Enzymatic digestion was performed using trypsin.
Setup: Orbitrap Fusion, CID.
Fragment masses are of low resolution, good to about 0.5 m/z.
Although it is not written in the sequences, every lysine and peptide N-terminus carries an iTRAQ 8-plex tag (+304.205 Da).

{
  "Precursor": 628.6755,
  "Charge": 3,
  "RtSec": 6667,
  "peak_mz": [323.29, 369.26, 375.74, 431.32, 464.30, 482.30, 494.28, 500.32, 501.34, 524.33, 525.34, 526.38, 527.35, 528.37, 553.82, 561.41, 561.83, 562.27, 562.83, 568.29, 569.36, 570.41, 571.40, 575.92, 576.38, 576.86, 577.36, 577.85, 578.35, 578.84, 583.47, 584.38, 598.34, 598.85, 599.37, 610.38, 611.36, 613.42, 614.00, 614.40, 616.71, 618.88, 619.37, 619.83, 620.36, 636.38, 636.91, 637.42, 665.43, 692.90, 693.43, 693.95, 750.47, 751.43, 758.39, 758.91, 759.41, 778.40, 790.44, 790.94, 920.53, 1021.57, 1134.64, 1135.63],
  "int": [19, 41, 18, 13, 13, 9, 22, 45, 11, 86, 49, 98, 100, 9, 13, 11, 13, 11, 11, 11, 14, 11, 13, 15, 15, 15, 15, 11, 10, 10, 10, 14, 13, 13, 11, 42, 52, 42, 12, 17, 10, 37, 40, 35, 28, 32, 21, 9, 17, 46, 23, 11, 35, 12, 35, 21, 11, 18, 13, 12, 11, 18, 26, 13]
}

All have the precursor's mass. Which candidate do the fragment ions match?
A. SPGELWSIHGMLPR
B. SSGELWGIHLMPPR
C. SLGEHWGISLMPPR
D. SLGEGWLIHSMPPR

B: SSGELWGIHLMPPR. b and y ions matched: 1 for A, 15 for B, 8 for C and 5 for D.

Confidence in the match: almost certain
Assignments: 369.26 = y3 +PPR | 500.32 = y4 +M | 613.42 = y5 +L | 750.47 = y6 +H | 375.74 = y6^2+ | 920.53 = y8 +GI | 553.82 = y9^2+ +W | 610.38 = y10^2+ +L | 665.43 = b4 | 778.40 = b5 +L | 1021.57 = b7 +WG | 1134.64 = b8 +I | 636.38 = b9^2+ +H | 692.90 = b10^2+ +L | 758.39 = b11^2+ +M | 482.30 = y4-18 | 501.34 = y4 iso1 | 751.43 = y6 iso1 | 1135.63 = b8 iso1